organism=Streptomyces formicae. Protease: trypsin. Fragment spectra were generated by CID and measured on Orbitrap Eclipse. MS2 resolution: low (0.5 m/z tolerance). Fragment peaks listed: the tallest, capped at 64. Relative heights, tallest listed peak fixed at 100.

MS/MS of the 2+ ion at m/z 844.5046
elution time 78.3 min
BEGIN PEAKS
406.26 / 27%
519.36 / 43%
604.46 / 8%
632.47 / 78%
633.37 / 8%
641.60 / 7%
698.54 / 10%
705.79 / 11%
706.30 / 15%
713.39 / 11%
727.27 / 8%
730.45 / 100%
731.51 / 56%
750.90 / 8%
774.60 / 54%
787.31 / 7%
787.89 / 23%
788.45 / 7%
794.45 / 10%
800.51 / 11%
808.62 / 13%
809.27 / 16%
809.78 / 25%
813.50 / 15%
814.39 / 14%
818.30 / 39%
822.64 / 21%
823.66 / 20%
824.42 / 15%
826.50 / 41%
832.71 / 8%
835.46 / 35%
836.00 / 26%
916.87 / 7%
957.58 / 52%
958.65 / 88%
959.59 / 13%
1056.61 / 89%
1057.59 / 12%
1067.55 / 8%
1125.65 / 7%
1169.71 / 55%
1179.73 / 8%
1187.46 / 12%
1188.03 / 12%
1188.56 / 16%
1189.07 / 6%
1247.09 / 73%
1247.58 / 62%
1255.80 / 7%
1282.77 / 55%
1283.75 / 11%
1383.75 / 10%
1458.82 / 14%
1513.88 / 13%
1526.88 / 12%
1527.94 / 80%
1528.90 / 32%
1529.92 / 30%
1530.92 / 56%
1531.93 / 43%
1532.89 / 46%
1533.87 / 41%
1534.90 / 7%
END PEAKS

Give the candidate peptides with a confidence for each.
[TMTpro]-TLIVNLPGSTGGVR
Reliability: 99%

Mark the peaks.
y8 at 730.45 | y11 at 1056.61 | b6 at 958.65 | b3 at 632.47 | y13 at 1282.77 | y12 at 1169.71 | y10 at 957.58 | b2 at 519.36 | precursor-H2O++ at 835.46 | b1 at 406.26 | b6 13C at 959.59 | b13 at 1513.88 | y11 13C at 1057.59 | y8-NH3 or b4-H2O at 713.39 | a3 at 604.46

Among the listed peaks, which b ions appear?
b1, b2, b3, b6 and b13.

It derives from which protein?
MogA/MoaB family molybdenum cofactor biosynthesis protein (J4032_33105, A0ABY3WU87), residues 147 to 160; it is shared, with other genes numbering 1.

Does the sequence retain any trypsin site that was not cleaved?
Count: 0.